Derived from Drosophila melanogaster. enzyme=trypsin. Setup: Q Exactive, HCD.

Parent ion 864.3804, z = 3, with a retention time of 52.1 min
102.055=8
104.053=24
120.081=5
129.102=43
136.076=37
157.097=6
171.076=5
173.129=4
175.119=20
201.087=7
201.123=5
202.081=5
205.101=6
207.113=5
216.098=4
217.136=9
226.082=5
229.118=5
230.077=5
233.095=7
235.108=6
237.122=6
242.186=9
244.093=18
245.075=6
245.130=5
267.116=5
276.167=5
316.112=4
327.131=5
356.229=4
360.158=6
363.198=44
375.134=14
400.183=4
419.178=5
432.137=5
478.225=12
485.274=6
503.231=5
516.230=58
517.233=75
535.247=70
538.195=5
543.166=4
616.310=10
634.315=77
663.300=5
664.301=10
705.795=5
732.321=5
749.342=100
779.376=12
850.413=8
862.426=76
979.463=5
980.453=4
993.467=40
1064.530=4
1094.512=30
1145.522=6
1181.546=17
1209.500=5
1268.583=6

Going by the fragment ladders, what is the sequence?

The precursor at m/z 864.3804 with charge 3+ has a neutral mass of 2590.119 Da.

y-ion ladder, read starting at the C-terminus, from H2O plus a proton (19.018):
y1 175.119: +156.101 = R
y2 276.167: +101.048 = T
y3 363.198: +87.031 = S
y4 478.225: +115.027 = D
y5 535.247: +57.022 = G
y6 634.315: +99.068 = V
y7 749.342: +115.027 = D
y8 862.426: +113.084 = L/I
y9 993.467: +131.041 = M
y10 1094.512: +101.045 = T
y11 1181.546: +87.034 = S
y12 1268.583: +87.037 = S
End of the y ladder to MH+: 1322.54 = a stretch of undetermined residues

Series: b; read from: N-terminus; start: a proton (1.007):
b2 242.186: +241.179 = a gap, perhaps K + L/I
b3 356.229: +114.043 = N
b4 485.274: +129.045 = E
b5 616.310: +131.036 = M
b6 779.376: +163.066 = Y
b7 850.413: +71.037 = A
b8 979.463: +129.050 = E
b10 1209.500: +230.037 = perhaps D + D

b 1209.500 plus y 1268.583 differs from the neutral mass plus two protons by 114.05 = N

These steps get as far as [241.179]NEMYAE[230.037]NSSTMLDVGDSTR, leaving the gaps open. Mass does not tell L from I, so L stands for either.

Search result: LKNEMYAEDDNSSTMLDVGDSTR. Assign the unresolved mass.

The gap of 241.179 is LK, calculated 241.179.
The gap of 230.037 is DD, calculated 230.054.
The whole peptide comes to 2590.116 Da, against 2590.119 measured.

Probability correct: 0.99
Peak labels: 749.342 -> y7, 634.315 -> y6, 862.426 -> y8, 517.233 -> y5-H2O, 535.247 -> y5, 363.198 -> y3, 129.102 -> internal-VG-CO, 993.467 -> y9, 136.076 -> imm(Y), 1094.512 -> y10, 104.053 -> imm(M), 175.119 -> y1, 244.093 -> internal-NE, 1181.546 -> y11, 375.134 -> internal-NEM, 478.225 -> y4, 779.376 -> b6, 616.310 -> b5, 242.186 -> b2, 217.136 -> internal-ML-CO, 850.413 -> b7, 102.055 -> imm(E), 201.087 -> internal-AE, 233.095 -> internal-TM, 205.101 -> internal-TM-CO, 1268.583 -> y12, 245.075 -> internal-ED, 485.274 -> b4, 360.158 -> internal-MLD, 235.108 -> internal-YA, 157.097 -> internal-VG, 276.167 -> y2, 1209.500 -> b10, 201.123 -> internal-LD-CO, 207.113 -> internal-YA-CO, 245.130 -> internal-ML, 979.463 -> b8, 732.321 -> y7-NH3, 538.195 -> internal-NEMY, 432.137 -> internal-DDNS, 230.077 -> internal-DN, 226.082 -> internal-NE-H2O, 503.231 -> internal-KNEM, 202.081 -> internal-NS, 705.795 -> b12^2, 229.118 -> internal-LD, 356.229 -> b3, 216.098 -> internal-NE-CO, 316.112 -> internal-AED